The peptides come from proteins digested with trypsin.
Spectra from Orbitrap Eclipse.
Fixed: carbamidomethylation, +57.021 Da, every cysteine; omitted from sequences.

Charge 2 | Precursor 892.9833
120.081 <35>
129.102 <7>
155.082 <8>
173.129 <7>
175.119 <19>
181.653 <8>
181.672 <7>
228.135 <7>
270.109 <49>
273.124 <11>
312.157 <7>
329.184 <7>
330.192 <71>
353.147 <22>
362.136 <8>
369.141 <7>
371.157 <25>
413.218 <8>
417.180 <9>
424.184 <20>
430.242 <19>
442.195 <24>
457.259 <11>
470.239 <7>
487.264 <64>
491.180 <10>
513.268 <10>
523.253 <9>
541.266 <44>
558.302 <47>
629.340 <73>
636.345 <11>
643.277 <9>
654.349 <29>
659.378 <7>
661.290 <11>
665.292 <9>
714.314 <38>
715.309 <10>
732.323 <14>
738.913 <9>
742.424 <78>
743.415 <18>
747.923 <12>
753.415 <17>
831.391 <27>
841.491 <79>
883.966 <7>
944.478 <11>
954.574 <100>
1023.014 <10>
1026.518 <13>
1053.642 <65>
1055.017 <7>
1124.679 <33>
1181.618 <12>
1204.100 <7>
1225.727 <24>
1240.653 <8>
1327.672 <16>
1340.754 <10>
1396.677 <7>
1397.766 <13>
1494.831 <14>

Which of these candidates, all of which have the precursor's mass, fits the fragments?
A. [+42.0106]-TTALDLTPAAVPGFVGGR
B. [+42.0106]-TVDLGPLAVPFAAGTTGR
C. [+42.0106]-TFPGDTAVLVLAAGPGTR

The answer is C. Totals of matched b and y ions: 2 for A, 2 for B and 19 for C.

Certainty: 0.99
Peak annotations:
- 120.081: F immonium
- 155.082: int PG
- 175.119: y1
- 270.109: int PGD
- 273.124: b2-H2O
- 371.157: int PGDT
- 413.218: y4-NH3
- 417.180: int FPGD
- 430.242: y4
- 442.195: int PGDTA
- 470.239: y5-NH3
- 487.264: y5
- 541.266: int PGDTAV
- 558.302: y6
- 629.340: y7
- 643.277: b6-H2O
- 661.290: b6
- 714.314: b7-H2O
- 732.323: b7
- 738.913: y16-H2O²⁺
- 742.424: y8
- 747.923: y16²⁺
- 831.391: b8
- 841.491: y9
- 944.478: b9
- 954.574: y10
- 1053.642: y11
- 1124.679: y12
- 1225.727: y13
- 1340.754: y14
- 1397.766: y15
- 1494.831: y16